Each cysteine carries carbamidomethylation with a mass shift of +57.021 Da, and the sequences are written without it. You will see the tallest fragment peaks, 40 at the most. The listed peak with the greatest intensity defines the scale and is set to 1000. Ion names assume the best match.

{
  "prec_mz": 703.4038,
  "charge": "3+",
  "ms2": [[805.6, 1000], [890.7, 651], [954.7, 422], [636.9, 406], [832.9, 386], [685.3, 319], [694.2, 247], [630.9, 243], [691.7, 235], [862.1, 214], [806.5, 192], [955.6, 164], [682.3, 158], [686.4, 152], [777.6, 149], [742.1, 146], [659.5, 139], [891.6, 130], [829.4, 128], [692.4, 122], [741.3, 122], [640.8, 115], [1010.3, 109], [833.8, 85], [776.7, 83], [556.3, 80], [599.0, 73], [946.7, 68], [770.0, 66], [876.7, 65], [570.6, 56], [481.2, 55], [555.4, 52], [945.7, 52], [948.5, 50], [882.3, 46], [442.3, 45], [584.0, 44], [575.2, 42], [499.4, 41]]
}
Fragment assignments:
y7++	442.3
y9++ +LI	555.4
y10++ +S	599.0
y11++ +W	691.7
y12++ +V	741.3
y14++ +GA	805.6
y15++ +L	862.1
y15+++	575.2
y16++ +G	890.7
y17++ +Q	954.7
y17+++	636.9
b6+	556.3
y17-H2O++	945.7
b5-H2O+	481.2
Interpretation: VTQGLGAVWSLILVRPNER - 0.99
PTMs: none; Formula: C95H158N28O26; Monoisotopic mass: 2107.1902 Da; Mass error: -0.3 ppm; Share of listed intensity explained: 50%; Backbone bonds with an ion: 10 of 18; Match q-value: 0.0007; Observed mass: 2107.190 Da

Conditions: The sample was taken from Arabidopsis thaliana. Cleavage enzyme: trypsin. These spectra were measured on LTQ Orbitrap Velos. The fragment scans are low resolution (about ±0.5 m/z).